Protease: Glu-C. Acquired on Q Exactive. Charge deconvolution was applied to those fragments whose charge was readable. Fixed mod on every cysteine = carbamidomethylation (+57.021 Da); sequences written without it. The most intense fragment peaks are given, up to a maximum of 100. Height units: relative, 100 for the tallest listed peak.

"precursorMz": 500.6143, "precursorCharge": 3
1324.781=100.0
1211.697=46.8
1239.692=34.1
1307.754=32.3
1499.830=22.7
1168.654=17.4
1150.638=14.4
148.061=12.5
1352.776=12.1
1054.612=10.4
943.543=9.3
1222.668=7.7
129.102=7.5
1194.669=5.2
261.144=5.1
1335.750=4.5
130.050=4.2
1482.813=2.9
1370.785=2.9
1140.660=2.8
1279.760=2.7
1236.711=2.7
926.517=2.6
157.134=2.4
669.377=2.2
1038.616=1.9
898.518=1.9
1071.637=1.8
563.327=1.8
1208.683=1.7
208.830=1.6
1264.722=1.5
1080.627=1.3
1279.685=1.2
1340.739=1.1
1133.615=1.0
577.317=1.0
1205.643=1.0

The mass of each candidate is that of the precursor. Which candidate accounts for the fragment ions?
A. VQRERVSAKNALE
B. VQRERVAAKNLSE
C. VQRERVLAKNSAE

Best fit: A

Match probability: 0.99
Peak identities:
* 1324.781 = a12
* 1211.697 = a11
* 1239.692 = b11
* 1499.830 = precursor
* 1168.654 = b10
* 1150.638 = b10-18
* 148.061 = y1
* 1352.776 = b12
* 1054.612 = b9
* 1222.668 = b11-17
* 261.144 = y2
* 1335.750 = b12-17
* 130.050 = y1-18
* 1140.660 = a10
* 926.517 = b8
* 669.377 = b5
* 898.518 = a8